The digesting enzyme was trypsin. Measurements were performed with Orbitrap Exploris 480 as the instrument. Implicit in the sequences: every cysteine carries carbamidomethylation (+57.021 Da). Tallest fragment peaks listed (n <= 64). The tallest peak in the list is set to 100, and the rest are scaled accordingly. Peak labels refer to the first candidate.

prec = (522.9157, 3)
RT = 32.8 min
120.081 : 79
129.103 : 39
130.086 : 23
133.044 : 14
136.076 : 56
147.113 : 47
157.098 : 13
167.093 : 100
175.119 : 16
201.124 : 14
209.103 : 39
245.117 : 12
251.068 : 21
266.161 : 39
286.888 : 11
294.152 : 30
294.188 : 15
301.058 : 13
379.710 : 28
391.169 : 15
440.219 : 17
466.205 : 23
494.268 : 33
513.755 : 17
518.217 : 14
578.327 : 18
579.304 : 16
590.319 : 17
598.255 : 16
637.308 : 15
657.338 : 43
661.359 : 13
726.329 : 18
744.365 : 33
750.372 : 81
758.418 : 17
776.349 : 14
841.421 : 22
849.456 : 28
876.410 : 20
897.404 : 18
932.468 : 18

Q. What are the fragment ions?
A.
Imm-Y 136.076
y1 175.119
b2 209.103
y4 494.268
b5 598.255
y5 657.338
b6 726.329
y6 744.365
y7 841.421

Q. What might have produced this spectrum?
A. AHPYEQPSYGVYR - firm

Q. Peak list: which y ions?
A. y1, y4, y5, y6 and y7.

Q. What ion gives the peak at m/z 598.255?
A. The signal at m/z 598.255 corresponds to b5, namely the first 5 residues (AHPYE), charge 1+.

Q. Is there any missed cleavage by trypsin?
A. There are none.